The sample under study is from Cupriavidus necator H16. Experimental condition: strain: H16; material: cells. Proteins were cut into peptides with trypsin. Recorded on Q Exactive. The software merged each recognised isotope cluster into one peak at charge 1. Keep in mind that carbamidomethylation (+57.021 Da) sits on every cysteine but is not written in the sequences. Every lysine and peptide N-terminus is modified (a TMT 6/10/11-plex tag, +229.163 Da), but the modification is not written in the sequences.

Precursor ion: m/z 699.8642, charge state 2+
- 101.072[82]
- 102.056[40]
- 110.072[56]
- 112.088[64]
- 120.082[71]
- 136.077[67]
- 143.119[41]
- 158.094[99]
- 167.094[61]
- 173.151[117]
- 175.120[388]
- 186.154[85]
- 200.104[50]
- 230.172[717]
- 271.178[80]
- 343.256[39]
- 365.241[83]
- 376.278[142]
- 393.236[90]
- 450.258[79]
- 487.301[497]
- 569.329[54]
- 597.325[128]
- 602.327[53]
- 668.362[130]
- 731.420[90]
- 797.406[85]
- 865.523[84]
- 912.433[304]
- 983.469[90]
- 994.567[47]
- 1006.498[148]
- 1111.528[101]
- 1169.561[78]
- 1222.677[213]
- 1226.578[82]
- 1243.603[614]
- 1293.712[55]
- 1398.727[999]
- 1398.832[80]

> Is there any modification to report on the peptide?
The answer is no.

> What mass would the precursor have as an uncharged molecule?
In daltons, 1397.714, from (m/z − 1.00728) × 2.

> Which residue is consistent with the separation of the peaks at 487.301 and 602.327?
For a gap of 115.026, the match is aspartate (D), with residue mass 115.027.

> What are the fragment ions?
175.120 → y1
487.301 → y4
602.327 → y5
1006.498 → y9
393.236 → b1
450.258 → b2
597.325 → b3
668.362 → b4
797.406 → b5
912.433 → b6
983.469 → b7
1111.528 → b8
158.094 → y1-NH3
271.178 → y2-NH3
365.241 → a1
569.329 → a3
1398.727 → precursor
101.072 → imm. Q
102.056 → imm. E
112.088 → imm. R-NH3
120.082 → imm. F
136.077 → imm. Y
230.172 → cleaved tag

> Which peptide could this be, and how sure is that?
YGFAEDAQIR (0.99)

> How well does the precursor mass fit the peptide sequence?
Computed m/z 699.8644, giving -0.3 ppm error.

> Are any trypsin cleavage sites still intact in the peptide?
No missed sites.